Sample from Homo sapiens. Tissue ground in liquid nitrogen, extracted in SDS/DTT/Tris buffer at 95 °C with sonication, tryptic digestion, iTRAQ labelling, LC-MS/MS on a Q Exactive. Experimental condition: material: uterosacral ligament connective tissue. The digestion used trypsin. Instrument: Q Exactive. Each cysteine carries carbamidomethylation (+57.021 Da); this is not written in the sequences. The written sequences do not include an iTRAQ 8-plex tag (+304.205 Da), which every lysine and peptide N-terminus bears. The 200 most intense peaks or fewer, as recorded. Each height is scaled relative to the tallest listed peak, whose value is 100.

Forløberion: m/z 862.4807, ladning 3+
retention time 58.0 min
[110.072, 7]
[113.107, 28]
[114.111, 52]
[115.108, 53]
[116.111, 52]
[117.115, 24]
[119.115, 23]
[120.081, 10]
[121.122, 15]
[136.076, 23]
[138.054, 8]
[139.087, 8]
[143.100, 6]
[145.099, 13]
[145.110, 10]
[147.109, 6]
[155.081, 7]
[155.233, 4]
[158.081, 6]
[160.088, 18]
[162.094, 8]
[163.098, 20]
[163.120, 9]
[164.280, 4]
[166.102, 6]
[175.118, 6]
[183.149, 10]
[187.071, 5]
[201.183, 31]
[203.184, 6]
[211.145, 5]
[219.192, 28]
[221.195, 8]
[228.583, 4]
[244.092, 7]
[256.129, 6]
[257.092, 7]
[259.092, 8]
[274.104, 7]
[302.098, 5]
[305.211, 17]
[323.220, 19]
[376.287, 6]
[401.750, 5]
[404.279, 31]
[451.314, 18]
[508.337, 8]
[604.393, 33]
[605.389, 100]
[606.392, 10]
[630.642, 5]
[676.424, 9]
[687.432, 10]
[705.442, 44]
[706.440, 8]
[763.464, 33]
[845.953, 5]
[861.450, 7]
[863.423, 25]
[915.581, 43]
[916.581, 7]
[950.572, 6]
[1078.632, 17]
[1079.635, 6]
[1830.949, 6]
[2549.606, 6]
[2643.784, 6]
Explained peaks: 451.314 (y1 +K) | 508.337 (y2 +G) | 605.389 (y3 +P) | 676.424 (y4 +A) | 763.464 (y5 +S) | 404.279 (b1 +V) | 604.393 (b3 +TV) | 705.442 (b4 +T) | 915.581 (b6 +PI) | 1078.632 (b7 +Y) | 687.432 (b4-H2O) | 376.287 (a1) | 155.081 (int PG) | 187.071 (int GE) | 244.092 (int GEG) | 256.129 (int SAP) | 274.104 (int TDG) | 302.098 (int DGE) | 136.076 (imm. Y) | 305.211 (intact tag) | 113.107 (tag reporter) | 114.111 (tag reporter) | 115.108 (tag reporter) | 116.111 (tag reporter) | 117.115 (tag reporter) | 119.115 (tag reporter) | 121.122 (tag reporter) | 606.392 (y3 M+1) | 706.440 (b4 M+1) | 916.581 (b6 M+1) | 1079.635 (b7 M+1)
Peptide: VTVTPIYTDGEGVSVSAPGK
Match probability: 0.99
Molecular formula: C101[13C]14H189N27[15N]2O37 | Precursor mass error: -0.3 ppm | Backbone bonds with an ion: 10 of 19 | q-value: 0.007 | Source protein: Collagen alpha-1(XIV) chain (COL14A1, Q05707) | Position in protein: 806-825 | Species: Homo sapiens | Order not fixed by the main ion series: T2-V3, P5-I6, T8-V15